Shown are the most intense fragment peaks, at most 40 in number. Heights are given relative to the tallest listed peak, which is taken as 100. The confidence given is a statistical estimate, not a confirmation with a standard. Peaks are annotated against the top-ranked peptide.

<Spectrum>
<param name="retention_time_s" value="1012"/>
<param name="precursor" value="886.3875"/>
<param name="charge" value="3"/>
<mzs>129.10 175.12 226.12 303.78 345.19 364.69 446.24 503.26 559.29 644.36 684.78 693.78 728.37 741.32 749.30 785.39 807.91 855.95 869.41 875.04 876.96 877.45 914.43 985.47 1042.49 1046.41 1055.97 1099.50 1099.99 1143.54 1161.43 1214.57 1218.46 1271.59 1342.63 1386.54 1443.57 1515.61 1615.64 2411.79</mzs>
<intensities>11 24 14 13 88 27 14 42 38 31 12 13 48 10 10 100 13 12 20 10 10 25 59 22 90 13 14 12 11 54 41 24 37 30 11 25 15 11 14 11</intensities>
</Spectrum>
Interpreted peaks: {"1042.49": "y11", "1143.54": "y12", "1161.43": "b12", "1218.46": "b13", "1271.59": "y14", "1386.54": "b15", "1214.57": "y13", "175.12": "y1", "985.47": "y10", "1443.57": "b16", "1055.97": "y23^2+", "1615.64": "b18", "226.12": "int PQ", "693.78": "b15^2+", "1046.41": "b11", "1099.50": "y24^2+", "684.78": "b15-H2O^2+", "1342.63": "y15", "749.30": "b17-NH3^2+"}
Leading candidate: GDTGESGRDGNDGPAGATGPEGPQGTSGR (90%)
PTMs: none; Formula: C102H161N37O47; Monoisotopic mass: 2656.1346 Da; Mass error: +2.3 ppm; Cleavages seen: 12 of 28; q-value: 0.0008; Protein: Collagen alpha-1(I) chain-like isoform X1 (LOC116299574, A0A6P8IAA5); Location: 901-929; Neutral mass: 2656.141 Da; Residues whose order the peaks leave open: G1-E5, G7-N11, P20-G28

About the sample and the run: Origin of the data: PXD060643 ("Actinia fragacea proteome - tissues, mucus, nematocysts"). The sample analysed here came from Actinia fragacea. Experimental condition: extract: SDT buffer protein extract, trypsin digest. Digestion: trypsin. For these measurements the instrument was Q Exactive HF and fragmentation was done by HCD.